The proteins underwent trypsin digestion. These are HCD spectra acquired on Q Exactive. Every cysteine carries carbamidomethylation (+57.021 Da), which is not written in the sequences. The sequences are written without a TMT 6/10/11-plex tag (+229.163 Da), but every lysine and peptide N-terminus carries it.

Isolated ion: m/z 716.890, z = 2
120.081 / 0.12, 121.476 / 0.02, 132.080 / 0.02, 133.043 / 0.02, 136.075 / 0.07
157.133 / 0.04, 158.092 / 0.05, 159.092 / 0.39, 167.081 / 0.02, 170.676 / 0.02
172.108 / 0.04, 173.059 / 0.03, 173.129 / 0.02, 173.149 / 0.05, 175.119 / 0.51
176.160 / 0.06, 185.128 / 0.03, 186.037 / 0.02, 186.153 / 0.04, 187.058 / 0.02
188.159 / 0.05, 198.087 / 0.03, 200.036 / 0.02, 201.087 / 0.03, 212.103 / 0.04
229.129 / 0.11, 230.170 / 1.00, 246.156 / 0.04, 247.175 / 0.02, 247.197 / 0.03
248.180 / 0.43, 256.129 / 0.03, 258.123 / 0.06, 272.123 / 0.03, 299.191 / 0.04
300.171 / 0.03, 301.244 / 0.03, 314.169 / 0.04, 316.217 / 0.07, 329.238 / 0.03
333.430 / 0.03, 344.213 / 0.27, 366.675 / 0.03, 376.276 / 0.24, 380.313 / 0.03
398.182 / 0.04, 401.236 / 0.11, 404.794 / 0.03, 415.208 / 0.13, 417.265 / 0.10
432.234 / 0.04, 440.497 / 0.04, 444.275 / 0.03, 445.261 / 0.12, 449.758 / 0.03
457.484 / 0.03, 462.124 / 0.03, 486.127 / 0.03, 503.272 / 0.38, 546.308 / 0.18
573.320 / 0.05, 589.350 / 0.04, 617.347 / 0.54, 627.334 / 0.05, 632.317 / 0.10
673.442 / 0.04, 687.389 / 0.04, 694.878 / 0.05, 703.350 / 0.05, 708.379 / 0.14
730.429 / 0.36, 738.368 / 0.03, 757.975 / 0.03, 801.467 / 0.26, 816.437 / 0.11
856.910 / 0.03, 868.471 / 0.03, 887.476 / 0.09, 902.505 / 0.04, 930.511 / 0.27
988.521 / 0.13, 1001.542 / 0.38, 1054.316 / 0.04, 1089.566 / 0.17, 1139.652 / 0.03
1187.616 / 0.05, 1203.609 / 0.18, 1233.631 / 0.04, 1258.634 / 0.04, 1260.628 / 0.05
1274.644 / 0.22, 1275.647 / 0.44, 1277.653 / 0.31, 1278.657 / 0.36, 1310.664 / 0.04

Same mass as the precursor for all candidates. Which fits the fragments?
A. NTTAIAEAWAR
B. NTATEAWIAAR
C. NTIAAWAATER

It's A: NTTAIAEAWAR. Matched b and y ions: 19 for A, 10 for B and 5 for C.

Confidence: firm
Interpreted peaks: 157.133 = internal AI-CO, 158.092 = y1-NH3, 159.092 = immonium W, 175.119 = y1, 185.128 = internal AI, 201.087 = internal AE, 229.129 = y2-NH3, 230.170 = intact tag, 246.156 = y2, 258.123 = internal AW, 272.123 = internal AEA, 314.169 = internal IAE, 316.217 = a1, 344.213 = b1, 415.208 = y3-NH3, 417.265 = a2, 432.234 = y3, 445.261 = b2, 503.272 = y4, 546.308 = b3, 589.350 = a4, 617.347 = b4, 632.317 = y5, 703.350 = y6, 708.379 = parent-NH3++, 730.429 = b5, 801.467 = b6, 816.437 = y7, 887.476 = y8, 930.511 = b7, 988.521 = y9, 1001.542 = b8, 1089.566 = y10, 1187.616 = b9